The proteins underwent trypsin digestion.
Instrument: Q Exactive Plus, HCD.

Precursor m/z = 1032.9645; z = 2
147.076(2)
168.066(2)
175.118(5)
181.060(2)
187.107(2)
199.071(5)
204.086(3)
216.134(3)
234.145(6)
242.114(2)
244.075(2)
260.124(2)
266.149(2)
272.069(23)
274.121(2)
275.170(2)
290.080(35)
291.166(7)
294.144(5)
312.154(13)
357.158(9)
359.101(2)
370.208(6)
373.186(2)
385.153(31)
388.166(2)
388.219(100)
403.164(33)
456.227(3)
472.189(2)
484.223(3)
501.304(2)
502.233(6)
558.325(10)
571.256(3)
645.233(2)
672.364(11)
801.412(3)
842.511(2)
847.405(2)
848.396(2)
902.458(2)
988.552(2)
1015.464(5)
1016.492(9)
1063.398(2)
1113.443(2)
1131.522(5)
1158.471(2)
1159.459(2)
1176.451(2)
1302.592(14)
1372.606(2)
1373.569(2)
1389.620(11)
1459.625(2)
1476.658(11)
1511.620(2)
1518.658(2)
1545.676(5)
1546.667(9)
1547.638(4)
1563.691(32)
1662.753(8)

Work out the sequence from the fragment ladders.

The precursor appears at m/z 1032.9645 with charge 2+; its neutral mass is 2063.914 Da.

y ions read from the C-terminal end; the starting point is water plus a proton (19.018):
y2 234.145: +215.127 = a gap (could be K + S, in either order)
y3 291.166: +57.021 = G
y4 388.219: +97.053 = P
y5 501.304: +113.085 = L/I
y6 558.325: +57.021 = G
y7 672.364: +114.039 = N
y8 801.412: +129.048 = E
y9 902.458: +101.046 = T
y10 1016.492: +114.034 = N
y11 1131.522: +115.030 = D
y13 1302.592: +171.070 = a gap (could be G + N, in either order)
y14 1389.620: +87.028 = S
y15 1476.658: +87.038 = S
y16 1563.691: +87.033 = S
y17 1662.753: +99.062 = V
Going from the last y ion to the whole peptide (MH+): 402.17 = an unread stretch

b ladder as read from the N-terminus, with a proton (1.007) as the base:
b2 290.080: +289.073 = a gap (could be C(+57.02) + E, in either order)
b3 403.164: +113.084 = L/I
b4 502.233: +99.069 = V

From these steps alone: <289.073>LVSSS<171.070>DNTENGLPG<215.127>. Read L as L or I.

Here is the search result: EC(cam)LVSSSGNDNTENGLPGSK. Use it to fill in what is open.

289.073 = EC(cam) (calculated 289.073)
171.070 = GN (calculated 171.064)
215.127 = SK (calculated 215.127)
Whole peptide: calculated 2063.907 Da, measured 2063.914.

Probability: 99%
Identified fragments: 187.107 (int. VS), 216.134 (y2-18), 234.145 (y2), 242.114 (int. PGS), 272.069 (b2-18), 274.121 (int. C(cam)L), 290.080 (b2), 291.166 (y3), 370.208 (y4-18), 385.153 (b3-18), 388.219 (y4), 403.164 (b3), 484.223 (b4-18), 501.304 (y5), 502.233 (b4), 558.325 (y6), 571.256 (b5-18), 672.364 (y7), 801.412 (y8), 902.458 (y9), 1016.492 (y10), 1131.522 (y11), 1302.592 (y13), 1372.606 (y14-17), 1389.620 (y14), 1459.625 (y15-17), 1476.658 (y15), 1545.676 (y16-18), 1546.667 (y16-17), 1563.691 (y16), 1662.753 (y17)